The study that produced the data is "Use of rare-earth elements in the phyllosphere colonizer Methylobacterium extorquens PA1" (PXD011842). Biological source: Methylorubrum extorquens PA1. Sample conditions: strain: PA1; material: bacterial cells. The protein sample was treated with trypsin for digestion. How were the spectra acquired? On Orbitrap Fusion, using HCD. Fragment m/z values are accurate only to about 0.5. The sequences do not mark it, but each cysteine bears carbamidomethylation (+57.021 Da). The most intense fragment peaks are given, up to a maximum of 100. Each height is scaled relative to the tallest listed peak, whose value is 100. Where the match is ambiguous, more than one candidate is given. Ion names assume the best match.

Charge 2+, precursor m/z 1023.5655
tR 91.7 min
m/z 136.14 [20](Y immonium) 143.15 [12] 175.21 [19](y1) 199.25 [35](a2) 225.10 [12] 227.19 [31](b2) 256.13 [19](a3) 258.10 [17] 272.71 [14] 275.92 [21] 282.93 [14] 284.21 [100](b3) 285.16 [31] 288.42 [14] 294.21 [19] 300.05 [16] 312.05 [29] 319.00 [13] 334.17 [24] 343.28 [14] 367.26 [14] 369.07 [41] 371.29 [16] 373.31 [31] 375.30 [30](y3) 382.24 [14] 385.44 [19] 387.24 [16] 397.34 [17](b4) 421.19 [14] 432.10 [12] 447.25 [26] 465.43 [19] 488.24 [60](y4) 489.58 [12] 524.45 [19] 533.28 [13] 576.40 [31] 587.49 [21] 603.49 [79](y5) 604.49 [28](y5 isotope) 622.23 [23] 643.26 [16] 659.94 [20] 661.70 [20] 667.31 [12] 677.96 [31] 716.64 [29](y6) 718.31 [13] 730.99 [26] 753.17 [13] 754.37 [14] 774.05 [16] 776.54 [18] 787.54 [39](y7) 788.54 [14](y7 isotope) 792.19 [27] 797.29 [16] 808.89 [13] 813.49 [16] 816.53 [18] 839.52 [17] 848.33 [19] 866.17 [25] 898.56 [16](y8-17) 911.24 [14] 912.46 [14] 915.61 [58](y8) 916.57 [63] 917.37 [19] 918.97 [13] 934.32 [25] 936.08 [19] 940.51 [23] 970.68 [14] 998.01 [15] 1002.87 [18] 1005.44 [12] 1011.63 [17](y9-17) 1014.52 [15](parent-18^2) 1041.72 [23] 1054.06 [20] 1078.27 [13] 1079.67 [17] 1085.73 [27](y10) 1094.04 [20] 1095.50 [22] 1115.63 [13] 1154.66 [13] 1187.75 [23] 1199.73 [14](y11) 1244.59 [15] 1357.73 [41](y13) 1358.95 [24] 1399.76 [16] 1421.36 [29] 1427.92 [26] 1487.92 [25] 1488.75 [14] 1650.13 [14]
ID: ILGIYEGTNGIQAIDLVTR
Reliability: very high, 99%
Modified residues: none; Elemental formula: C91H152N24O29; Monoisotopic mass: 2045.1157 Da; Error: +0.4 ppm; Neutral mass: 2045.116 Da